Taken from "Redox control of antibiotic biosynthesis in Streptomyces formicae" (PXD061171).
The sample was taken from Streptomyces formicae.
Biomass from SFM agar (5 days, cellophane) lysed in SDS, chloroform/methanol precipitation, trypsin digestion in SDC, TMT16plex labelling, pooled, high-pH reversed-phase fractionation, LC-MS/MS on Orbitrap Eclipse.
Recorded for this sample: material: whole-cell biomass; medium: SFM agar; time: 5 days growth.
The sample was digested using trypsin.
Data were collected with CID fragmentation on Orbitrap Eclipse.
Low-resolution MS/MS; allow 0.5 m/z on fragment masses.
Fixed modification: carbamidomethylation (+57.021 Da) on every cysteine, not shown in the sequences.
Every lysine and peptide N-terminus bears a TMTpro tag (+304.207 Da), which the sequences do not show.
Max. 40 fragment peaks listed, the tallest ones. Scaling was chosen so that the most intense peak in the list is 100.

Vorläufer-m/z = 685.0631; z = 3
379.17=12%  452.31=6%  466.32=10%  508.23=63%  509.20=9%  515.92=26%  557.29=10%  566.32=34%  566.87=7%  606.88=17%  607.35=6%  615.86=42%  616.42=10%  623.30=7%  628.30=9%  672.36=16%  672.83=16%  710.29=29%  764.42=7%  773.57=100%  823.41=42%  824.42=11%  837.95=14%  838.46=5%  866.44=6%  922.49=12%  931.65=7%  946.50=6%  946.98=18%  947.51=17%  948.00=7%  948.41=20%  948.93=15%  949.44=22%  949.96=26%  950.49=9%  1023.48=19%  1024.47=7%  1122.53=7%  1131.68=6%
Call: RIFPIVTVISDEGFR
Probability: 0.99
Other possibilities: none in contention
Chemical formula: C89[13C]7H154N22[15N]2O25 | Calculated monoisotopic mass: 2052.1693 Da | Bonds covered: 9 of 14 | Taxon: Streptomyces formicae | Observed mass: 2052.167 Da
Assigned peaks: 379.17 is y3 | 466.32 is b5²⁺ | 508.23 is y4 | 509.20 is y4+i | 515.92 is b6²⁺ | 557.29 is b7-H2O²⁺ or b2-NH3 | 566.32 is b7²⁺ | 606.88 is b8-H2O²⁺ | 615.86 is b8²⁺ | 623.30 is y5 | 672.83 is b9²⁺ | 710.29 is y6 | 764.42 is b11-H2O²⁺ | 773.57 is b11²⁺ | 823.41 is y7 | 824.42 is y7+i | 837.95 is b12²⁺ | 866.44 is b13²⁺ | 922.49 is y8 | 931.65 is b5 | 1023.48 is y9 | 1024.47 is y9+i | 1122.53 is y10 | 1131.68 is b7